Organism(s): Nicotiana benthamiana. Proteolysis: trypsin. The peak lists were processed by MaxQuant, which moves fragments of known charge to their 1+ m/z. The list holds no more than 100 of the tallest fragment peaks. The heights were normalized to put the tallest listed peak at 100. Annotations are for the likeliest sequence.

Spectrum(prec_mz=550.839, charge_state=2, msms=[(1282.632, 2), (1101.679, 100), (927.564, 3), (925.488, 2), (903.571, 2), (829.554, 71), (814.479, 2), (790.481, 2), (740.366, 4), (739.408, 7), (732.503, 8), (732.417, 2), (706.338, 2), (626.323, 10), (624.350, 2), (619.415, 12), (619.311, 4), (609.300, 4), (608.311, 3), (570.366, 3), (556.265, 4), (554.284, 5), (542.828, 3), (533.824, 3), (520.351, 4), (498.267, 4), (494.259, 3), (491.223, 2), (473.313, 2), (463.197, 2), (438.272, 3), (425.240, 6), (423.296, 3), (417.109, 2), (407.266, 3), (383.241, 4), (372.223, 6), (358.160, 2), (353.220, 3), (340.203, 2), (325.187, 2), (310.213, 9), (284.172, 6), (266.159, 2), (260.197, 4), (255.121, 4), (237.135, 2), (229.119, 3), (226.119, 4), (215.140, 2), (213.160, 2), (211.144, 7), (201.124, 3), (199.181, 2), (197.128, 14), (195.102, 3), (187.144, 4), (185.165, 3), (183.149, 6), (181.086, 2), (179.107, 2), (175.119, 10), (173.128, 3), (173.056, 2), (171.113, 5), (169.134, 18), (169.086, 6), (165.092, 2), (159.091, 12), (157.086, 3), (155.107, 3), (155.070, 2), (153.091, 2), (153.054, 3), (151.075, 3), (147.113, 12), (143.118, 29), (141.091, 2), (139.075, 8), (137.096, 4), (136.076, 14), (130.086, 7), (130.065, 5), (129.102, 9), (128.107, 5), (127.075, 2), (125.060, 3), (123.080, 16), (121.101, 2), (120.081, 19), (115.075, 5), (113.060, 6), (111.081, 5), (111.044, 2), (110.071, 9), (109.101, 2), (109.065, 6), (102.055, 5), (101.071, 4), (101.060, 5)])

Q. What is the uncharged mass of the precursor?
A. 1099.663 Da [(m/z − 1.00728) × 2].

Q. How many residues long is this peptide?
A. Number of residues: 10.

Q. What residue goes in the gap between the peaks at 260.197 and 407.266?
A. A difference of 147.069 is observed; it matches phenylalanine (F), residue mass 147.068.

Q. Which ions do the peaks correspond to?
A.
ion	m/z
y1 +K	147.11
y2 +L	260.20
y3 +F	407.27
y4 +L	520.35
y5 +V	619.42
y5 2+	310.21
y6 +L	732.50
y7 +P	829.55
b2 +GD	173.06
y1-H2O	129.10
y1-NH3	130.09
int PLVL	423.30
int DVPL	425.24
int LVLF	473.31
int PLVLF	570.37
F immonium	120.08

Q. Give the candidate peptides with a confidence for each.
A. GDVPLVLFLK
Match probability: 99%

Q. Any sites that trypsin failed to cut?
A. None.